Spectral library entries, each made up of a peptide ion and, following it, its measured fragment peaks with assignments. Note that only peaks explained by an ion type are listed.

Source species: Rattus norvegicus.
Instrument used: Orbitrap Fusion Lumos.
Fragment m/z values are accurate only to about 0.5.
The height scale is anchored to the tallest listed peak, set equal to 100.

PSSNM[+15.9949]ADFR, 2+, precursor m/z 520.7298
157.09 33 a2
166.98 16 b2-H2O
175.12 25 y1
185.13 24 b2
272.15 11 b3
305.22 8 y2-NH3
322.18 100 y2
437.18 17 y3
508.11 8 y4
655.32 9 y5
769.20 6 y6
856.37 10 y7
943.41 14 y8
Reliability: confident

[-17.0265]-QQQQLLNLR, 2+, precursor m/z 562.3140
175.14 47 y1
212.11 14 a2
222.06 9 b2-H2O
223.02 9 b2-NH3
240.09 56 b2
288.20 29 y2
351.09 19 b3-NH3
352.24 6 b3-NH3 13C
368.12 53 b3
369.16 12 b3 13C
385.18 27 y3-NH3
386.19 6 y3-NH3 13C
402.23 73 y3
403.25 16 y3 13C
479.14 14 b4-NH3
496.17 29 b4
497.25 13 b4 13C
515.22 100 y4
516.22 22 y4 13C
609.21 10 b5
628.37 72 y5
629.32 18 y5 13C
739.39 15 y6-NH3
740.32 8 y6-NH3 13C
756.40 34 y6
757.39 14 y6 13C
867.43 9 y7-NH3
868.34 6 y7-NH3 13C
884.45 11 y7
Reliability: confident

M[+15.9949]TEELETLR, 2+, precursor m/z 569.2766
157.04 58 y1-H2O
175.06 100 y1
220.98 29 a2
249.06 44 b2
288.11 19 y2
371.10 20 y3-H2O
389.18 64 y3
518.19 81 y4
519.17 23 y4 13C
631.24 79 y5
632.40 22 y5 13C
743.40 21 y6-NH3
760.27 80 y6
889.39 52 y7
890.41 32 y7 13C
990.42 27 y8
991.39 21 y8 13C
Reliability: confident

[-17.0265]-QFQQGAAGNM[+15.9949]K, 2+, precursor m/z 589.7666
129.11 77 y1-H2O
147.01 34 y1
231.12 100 a2
242.11 27 b2-NH3
259.11 56 b2
276.11 39 y2-H2O
294.17 28 y2
359.13 19 a3
369.14 17 b3-H2O
387.17 85 b3
388.14 32 b3 13C
408.22 28 y3
465.21 58 y4
466.13 20 y4 13C
498.15 19 b4-NH3
515.27 23 b4
536.27 57 y5
572.21 56 b5
573.20 18 b5 13C
607.30 24 y6
664.32 48 y7
Reliability: confident